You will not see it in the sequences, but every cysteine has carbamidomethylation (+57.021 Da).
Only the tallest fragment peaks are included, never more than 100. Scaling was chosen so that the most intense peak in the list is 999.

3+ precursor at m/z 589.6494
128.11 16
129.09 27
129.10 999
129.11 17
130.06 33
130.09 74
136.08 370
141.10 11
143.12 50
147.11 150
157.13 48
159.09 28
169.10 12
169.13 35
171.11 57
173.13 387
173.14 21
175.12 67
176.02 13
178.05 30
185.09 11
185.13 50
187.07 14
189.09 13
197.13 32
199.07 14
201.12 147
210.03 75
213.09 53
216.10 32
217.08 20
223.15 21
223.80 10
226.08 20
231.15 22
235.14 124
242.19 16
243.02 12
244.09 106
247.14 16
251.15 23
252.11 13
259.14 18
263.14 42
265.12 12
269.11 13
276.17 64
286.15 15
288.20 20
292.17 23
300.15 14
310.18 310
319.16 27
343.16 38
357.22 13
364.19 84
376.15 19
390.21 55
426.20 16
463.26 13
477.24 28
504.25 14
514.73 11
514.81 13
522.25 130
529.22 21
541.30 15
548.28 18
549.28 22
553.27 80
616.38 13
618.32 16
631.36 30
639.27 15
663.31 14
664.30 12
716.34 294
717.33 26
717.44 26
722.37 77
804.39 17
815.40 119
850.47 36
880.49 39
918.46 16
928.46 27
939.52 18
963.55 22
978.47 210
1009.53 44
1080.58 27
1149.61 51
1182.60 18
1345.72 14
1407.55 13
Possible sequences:
  FKNEVGEIKSLPDYK (prob. 99%)
Bond coverage: 9 of 14 | Taxon: Leishmania tarentolae | Measured neutral mass: 1765.926 Da | Order taken from the database: F1-K2, E4-V5, G6-E7, S10-L11, P12-D13
Assigned peaks: 129.10 y1-H2O, 130.09 y1-NH3, 136.08 imm. Y, 147.11 y1, 259.14 b2-NH3, 276.17 b2, 292.17 y2-H2O, 300.15 internal GEI, 310.18 y2, 343.16 internal NEV, 376.15 internal PDY, 390.21 b3, 504.25 y4-H2O, 522.25 y4, 618.32 b5, 722.37 y6, 804.39 b7, 850.47 y7, 963.55 y8, 1149.61 y10

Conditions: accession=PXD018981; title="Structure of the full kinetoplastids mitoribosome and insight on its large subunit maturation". Organisms in this study: Leishmania tarentolae and Trypanosoma cruzi cruzi. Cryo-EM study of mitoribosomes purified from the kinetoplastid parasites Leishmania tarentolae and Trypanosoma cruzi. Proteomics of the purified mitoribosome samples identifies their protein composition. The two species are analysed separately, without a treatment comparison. Cleavage enzyme: trypsin. Acquired on Q Exactive with HCD.